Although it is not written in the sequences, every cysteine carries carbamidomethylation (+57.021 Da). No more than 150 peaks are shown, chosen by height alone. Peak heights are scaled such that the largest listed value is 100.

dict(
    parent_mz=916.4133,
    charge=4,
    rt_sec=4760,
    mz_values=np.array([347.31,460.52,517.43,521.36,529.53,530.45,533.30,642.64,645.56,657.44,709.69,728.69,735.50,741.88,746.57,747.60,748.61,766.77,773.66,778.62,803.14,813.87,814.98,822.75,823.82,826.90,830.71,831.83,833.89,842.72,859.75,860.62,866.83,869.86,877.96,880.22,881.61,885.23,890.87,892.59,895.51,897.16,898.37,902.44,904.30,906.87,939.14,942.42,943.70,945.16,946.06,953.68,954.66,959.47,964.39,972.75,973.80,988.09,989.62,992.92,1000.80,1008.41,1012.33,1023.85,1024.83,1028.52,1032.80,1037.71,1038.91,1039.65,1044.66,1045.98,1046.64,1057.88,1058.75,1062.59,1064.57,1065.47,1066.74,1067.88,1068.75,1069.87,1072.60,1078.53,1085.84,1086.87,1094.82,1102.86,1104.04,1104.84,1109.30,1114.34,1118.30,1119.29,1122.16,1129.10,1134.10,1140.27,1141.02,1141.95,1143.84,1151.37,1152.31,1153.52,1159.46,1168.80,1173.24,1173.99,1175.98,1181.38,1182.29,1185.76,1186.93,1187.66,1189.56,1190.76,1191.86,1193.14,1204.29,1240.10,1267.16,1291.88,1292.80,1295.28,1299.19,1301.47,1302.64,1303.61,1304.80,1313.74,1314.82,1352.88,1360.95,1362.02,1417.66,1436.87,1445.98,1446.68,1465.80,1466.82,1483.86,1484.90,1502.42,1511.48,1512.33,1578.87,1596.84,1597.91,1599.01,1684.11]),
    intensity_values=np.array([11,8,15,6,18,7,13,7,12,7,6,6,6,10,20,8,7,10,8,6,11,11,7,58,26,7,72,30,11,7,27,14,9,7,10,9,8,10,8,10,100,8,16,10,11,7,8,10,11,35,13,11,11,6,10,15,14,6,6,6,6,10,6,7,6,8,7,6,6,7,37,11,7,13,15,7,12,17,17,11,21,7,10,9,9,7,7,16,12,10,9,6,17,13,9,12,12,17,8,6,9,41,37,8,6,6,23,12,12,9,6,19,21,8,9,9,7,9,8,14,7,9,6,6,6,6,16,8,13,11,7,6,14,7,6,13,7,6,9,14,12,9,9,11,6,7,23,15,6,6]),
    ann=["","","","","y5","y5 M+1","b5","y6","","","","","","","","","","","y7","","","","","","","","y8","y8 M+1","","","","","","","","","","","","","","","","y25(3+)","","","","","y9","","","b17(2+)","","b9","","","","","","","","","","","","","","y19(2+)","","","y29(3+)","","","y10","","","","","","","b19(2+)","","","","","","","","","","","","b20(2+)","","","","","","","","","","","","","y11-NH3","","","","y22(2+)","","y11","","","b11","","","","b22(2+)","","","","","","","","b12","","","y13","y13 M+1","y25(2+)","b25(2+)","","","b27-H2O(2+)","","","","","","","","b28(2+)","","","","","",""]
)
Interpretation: DADCAPEEAVMIGDDCRDDVDGAQNIGMLGILVK [99%]
PTMs: only the fixed ones
Chemical formula: C149H244N42O57S4
Theoretical neutral mass: 3661.6368 Da
Precursor error: -3.5 ppm
Intensity explained: 22%
Bonds covered: 17 of 33
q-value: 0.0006
Protein match: Haloacid dehalogenase-like hydrolase domain-containing protein 2 (Hdhd2, Q3UGR5)
Location: 191-224
Taxon: Mus musculus
Observed mass: 3661.624 Da
Stretches of unproven order: D1-A5, P6-A9, V10-M11, G13-D15, C16-R17, G30-K34

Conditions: The analysed material came from Mus musculus. Sample details: run type: fraction series; material: brain; extract: whole proteome, in-gel tryptic digest; fraction: 10. Digest: trypsin. MS/MS on LTQ Orbitrap, fragmentation by CID. Fragment tolerance: 0.5 m/z.